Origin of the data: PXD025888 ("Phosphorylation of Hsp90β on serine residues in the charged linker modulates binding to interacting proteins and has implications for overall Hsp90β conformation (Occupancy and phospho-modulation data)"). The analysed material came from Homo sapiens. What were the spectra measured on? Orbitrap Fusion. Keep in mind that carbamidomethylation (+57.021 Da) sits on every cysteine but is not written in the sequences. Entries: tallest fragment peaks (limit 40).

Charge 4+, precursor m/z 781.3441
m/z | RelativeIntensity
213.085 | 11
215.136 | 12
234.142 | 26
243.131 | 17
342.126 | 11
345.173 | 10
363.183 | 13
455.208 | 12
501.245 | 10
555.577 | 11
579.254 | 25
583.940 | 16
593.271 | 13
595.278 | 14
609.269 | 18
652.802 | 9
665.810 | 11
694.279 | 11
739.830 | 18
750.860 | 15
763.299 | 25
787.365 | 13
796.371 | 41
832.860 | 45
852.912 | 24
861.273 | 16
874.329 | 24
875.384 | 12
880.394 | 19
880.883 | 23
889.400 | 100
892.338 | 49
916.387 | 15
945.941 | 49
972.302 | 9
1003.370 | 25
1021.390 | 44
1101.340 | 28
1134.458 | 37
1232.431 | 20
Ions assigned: none
Assignment: no reliable match
Observed mass: 3121.347 Da